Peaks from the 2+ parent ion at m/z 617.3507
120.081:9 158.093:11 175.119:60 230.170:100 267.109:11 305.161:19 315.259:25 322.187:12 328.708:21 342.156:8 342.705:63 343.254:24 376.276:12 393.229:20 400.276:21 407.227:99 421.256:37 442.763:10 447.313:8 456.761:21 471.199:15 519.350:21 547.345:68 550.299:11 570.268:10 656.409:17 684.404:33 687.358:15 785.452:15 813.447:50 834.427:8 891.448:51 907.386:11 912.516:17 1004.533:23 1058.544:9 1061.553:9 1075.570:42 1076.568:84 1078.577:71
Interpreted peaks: 175.119 -> y1 +R, 322.187 -> y2 +F, 421.256 -> y3 +V, 550.299 -> y4 +E, 687.358 -> y5 +H, 834.427 -> y6 +F, 891.448 -> y7 +G, 343.254 -> b1 +(+229.16)-L, 400.276 -> b2 +G, 547.345 -> b3 +F, 684.404 -> b4 +H, 342.705 -> b4++, 813.447 -> b5 +E, 407.227 -> b5++, 912.516 -> b6 +V, 456.761 -> b6++, 158.093 -> y1-NH3, 305.161 -> y2-NH3, 315.259 -> a1, 519.350 -> a3, 656.409 -> a4, 785.452 -> a5, 267.109 -> internal-HE, 342.156 -> internal-GFH, 471.199 -> internal-GFHE, 120.081 -> immonium F, 230.170 -> intact tag
Candidate peptides:
1) (+229.16)-LGFHEVFR: 99%
Modified residues: a TMT 6/10/11-plex tag on the N-terminus; Elemental formula: C56[13C]4H89N14[15N]O13; Monoisotopic mass: 1232.6869 Da; Error: -0.0 ppm; Bonds covered: 7 of 7; Protein: Arylalkylamine N-acetyltransferase 1 (speck, Q94521); Location: 228-235; Measured neutral mass: 1232.687 Da

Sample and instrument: Source organism: Drosophila melanogaster. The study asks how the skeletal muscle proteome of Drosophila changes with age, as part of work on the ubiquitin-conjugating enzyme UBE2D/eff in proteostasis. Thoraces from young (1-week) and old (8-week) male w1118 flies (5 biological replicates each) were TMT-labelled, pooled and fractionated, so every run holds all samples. Sample details: run type: fraction series; strain: w1118; material: thorax (skeletal muscle), male; mixed conditions: age 1 week and 8 weeks; fraction: 9. Proteolysis: trypsin. Mass spectrometer: Orbitrap Fusion. Fragmentation method: HCD.